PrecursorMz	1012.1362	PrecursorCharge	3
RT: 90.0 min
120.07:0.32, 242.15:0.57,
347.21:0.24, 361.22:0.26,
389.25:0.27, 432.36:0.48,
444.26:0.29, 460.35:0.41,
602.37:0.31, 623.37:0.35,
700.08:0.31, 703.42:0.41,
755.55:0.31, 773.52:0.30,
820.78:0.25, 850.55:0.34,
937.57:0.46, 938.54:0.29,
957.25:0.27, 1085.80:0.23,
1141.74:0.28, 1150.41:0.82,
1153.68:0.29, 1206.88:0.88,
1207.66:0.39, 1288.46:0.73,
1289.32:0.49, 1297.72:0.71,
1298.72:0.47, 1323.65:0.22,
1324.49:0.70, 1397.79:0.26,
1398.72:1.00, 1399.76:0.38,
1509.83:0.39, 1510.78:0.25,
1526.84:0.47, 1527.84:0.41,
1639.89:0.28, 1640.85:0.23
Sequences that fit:
#1 AGIFAYLEEQC[Carbamidomethyl]LIQTGSSESFTSAC[Carbamidomethyl]HK, probability 99%
Elemental formula: C131H200N34O45S2
Calculated monoisotopic mass: 3033.3848 Da
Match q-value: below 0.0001
Observed mass: 3033.387 Da
Residues the ladder does not order: A1-I3, E9-Q10, C11-L12, G16-S17, S18-E19, S23-A24, C25-K27
Annotation: 120.07: imm(F), 242.15: b3, 389.25: b4, 432.36: a5, 444.26: y3, 460.35: b5, 602.37: y5, 623.37: b6, 700.08: y13²⁺, 703.42: y6, 820.78: y15²⁺, 850.55: y7, 937.57: y8, 938.54: y8 M+1, 957.25: y17²⁺, 1085.80: y19²⁺, 1150.41: y20²⁺, 1153.68: y10, 1206.88: y21²⁺, 1288.46: y22²⁺, 1297.72: y12, 1298.72: y12 M+1, 1323.65: y23²⁺, 1398.72: y13, 1399.76: y13 M+1, 1526.84: y14, 1527.84: y14 M+1, 1639.89: y15, 1640.85: y15 M+1

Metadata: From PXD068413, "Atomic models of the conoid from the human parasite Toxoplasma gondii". The sample derives from Toxoplasma gondii. The sample was digested using trypsin. What were the spectra measured on? Orbitrap Eclipse. Fragment tolerance: 0.5 m/z.